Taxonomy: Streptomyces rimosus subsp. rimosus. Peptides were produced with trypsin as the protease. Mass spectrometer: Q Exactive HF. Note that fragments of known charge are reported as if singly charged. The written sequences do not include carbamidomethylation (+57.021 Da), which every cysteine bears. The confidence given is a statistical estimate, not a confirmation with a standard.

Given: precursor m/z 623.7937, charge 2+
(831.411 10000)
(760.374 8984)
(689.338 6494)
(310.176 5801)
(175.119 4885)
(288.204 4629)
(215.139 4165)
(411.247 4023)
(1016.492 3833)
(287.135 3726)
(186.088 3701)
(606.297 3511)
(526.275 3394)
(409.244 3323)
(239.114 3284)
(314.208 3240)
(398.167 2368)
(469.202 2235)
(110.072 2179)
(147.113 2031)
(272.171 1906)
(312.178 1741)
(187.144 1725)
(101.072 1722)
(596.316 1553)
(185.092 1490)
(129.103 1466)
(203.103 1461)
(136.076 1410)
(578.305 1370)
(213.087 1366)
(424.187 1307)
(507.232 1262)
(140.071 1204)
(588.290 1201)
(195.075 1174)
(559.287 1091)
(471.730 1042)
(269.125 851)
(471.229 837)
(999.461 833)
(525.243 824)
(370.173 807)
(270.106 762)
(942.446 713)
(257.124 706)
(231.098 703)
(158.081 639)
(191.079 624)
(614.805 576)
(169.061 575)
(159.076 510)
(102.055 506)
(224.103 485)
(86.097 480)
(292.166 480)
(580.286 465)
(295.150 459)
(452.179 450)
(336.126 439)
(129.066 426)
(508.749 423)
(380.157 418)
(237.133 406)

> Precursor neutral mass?
1245.573 Da, obtained as 2 × (m/z − 1.00728).

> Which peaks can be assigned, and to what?
101.072 (imm(Q)), 102.055 (a1), 110.072 (imm(H)), 136.076 (imm(Y)), 159.076 (int. TG), 175.119 (y1), 186.088 (int. GQ), 203.103 (a2), 213.087 (b2-H2O), 231.098 (b2), 237.133 (int. VH), 257.124 (int. GQA), 269.125 (int. TGQ-H2O), 270.106 (b3-H2O), 287.135 (int. TGQ), 295.150 (y2-NH3), 312.178 (y2), 398.167 (b4-H2O), 411.247 (y3), 469.202 (b5-H2O), 471.229 (y8-H2O²⁺), 471.730 (y8-NH3²⁺), 508.749 (y9²⁺), 526.275 (y4), 689.338 (y5), 760.374 (y6), 831.411 (y7), 942.446 (y8-NH3), 999.461 (y9-NH3), 1016.492 (y9)

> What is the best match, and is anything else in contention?
ETGQAAYDVHR
Match confidence: 99%
Also possible: nothing close

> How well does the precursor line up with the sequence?
m/z (calc) = 623.7942; error = -0.8 ppm.

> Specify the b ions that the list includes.
b2.

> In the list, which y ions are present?
y1, y2, y3, y4, y5, y6, y7 and y9.